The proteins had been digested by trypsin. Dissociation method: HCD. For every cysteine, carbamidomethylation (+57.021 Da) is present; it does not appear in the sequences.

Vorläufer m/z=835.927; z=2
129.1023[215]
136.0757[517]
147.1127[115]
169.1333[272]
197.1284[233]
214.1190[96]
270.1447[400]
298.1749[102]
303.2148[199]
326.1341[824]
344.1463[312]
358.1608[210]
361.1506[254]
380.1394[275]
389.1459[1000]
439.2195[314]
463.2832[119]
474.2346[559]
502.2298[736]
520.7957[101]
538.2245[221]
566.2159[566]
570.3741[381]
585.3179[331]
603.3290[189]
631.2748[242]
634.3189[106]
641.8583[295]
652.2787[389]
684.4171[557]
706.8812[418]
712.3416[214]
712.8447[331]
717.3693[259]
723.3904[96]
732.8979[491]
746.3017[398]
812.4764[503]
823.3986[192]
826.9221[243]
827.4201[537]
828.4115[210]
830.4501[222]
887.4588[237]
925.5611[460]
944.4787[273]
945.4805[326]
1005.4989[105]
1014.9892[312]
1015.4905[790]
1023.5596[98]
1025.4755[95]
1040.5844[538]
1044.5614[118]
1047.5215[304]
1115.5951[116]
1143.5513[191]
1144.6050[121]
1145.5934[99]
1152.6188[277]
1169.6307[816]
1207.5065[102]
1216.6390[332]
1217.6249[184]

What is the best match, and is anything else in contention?
  [Gln->pyro-Glu]-QNYIEDLQNGPIRK [99%]

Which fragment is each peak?
y1 +K 147.1127
y2 +R 303.2148
y5 +GPI 570.3741
y6 +N 684.4171
y7 +Q 812.4764
y8 +L 925.5611
y8(2+) 463.2832
y9 +D 1040.5844
y9(2+) 520.7957
y10 +E 1169.6307
y10(2+) 585.3179
y11(2+) +I 641.8583
y12(2+) +Y 723.3904
b3 +[Gln->pyro-Glu]-QNY 389.1459
b4 +I 502.2298
b5 +E 631.2748
b6 +D 746.3017
y1-H2O 129.1023
y9-NH3 1023.5596
a3 361.1506
a4 474.2346
parent-H2O(2+) 826.9221
parent-NH3(2+) 827.4201
internal IED 358.1608
immonium Y 136.0757

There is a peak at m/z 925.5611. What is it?
At m/z 925.5611 the ion is y8, which denotes the last 8 residues (LQNGPIRK), charge 1+.